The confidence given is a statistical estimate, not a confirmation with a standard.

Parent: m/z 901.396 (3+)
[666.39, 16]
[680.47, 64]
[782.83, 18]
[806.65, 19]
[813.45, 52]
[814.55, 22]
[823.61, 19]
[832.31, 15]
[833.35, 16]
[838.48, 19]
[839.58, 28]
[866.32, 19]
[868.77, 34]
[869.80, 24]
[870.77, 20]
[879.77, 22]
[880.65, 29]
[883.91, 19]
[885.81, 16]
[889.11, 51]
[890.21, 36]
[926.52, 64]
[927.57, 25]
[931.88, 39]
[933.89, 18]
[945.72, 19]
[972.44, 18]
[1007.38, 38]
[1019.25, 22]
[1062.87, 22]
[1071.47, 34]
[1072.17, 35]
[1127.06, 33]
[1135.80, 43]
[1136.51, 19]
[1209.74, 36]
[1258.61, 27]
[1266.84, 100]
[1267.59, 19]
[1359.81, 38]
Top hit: AVDFQEAQSYADDNSLLFMETSAK with a sodium ion in place of a proton (+21.982 Da); the site is not settled (uncertain, 40%); else anything else (uncertain, 60%)
Neutral mass: 2701.166 Da
Labelled peaks:
1266.84	y22(2+)
926.52	y8
813.45	y7
889.11	b16(2+)
1135.80	y20(2+)
1007.38	y18(2+)
1071.47	y19(2+)
927.57	y8+i
1019.25	b18(2+)
814.55	y7+i
823.61	b15-H2O(2+)
945.72	b17(2+)
782.83	y14(2+)
666.39	y6
832.31	b15(2+)

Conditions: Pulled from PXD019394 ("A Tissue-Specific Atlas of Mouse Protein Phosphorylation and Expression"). The sample derives from Mus musculus. Sample conditions: run type: fraction series; material: brain; extract: whole proteome, in-gel tryptic digest; fraction: 11. Protease for the digest: trypsin. Recorded with CID fragmentation (instrument: LTQ Orbitrap). The fragment scans are low resolution (about ±0.5 m/z).